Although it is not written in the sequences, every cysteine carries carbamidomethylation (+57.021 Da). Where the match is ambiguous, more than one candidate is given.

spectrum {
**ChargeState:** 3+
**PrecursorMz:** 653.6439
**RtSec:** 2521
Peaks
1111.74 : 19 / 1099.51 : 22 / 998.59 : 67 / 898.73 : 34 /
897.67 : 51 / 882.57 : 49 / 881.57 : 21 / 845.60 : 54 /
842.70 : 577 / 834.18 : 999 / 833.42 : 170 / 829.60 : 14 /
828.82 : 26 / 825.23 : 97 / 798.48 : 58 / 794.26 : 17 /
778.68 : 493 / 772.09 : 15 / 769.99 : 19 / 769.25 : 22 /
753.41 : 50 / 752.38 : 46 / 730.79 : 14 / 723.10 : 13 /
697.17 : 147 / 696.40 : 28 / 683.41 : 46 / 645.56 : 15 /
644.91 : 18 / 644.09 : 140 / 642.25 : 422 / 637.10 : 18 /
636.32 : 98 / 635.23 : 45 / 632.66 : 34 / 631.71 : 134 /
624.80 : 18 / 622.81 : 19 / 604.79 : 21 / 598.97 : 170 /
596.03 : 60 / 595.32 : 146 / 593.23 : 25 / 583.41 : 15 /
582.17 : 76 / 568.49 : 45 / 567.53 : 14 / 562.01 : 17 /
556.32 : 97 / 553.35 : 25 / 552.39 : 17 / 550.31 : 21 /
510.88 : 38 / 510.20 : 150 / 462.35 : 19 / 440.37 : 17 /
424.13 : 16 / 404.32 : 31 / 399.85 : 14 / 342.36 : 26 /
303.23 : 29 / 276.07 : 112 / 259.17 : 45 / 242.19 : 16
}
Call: FQQYSGHITVDDQHQR 0.99
Modified residues: none | Calculated monoisotopic mass: 1957.9031 Da | Mass error: +3.5 ppm | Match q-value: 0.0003 | Protein match: Carboxypeptidase (PHAVU_001G120700g, V7CV93) | Residues: 43-58 | Order not fixed by the main ion series: F1-Q2, S5-I8, T9-V10, Q13-H14, Q15-R16
Peaks accounted for:
- 303.23: y2
- 568.49: y4
- 683.41: y5
- 342.36: y5(2+)
- 798.48: y6
- 998.59: y8
- 697.17: y12(2+)
- 778.68: y13(2+)
- 842.70: y14(2+)
- 404.32: b3
- 696.40: b12(2+)
- 833.42: y14-H2O(2+)
- 259.17: b2-NH3
- 636.32: b5-H2O
- 556.32: y9(2+) or y14-H2O(3+)

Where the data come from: The sample: material: root nodule bacteroids. The peptides result from digestion with trypsin. Tandem mass spectra were obtained on LTQ Orbitrap by means of CID fragmentation. Fragment masses are of low resolution, good to about 0.5 m/z.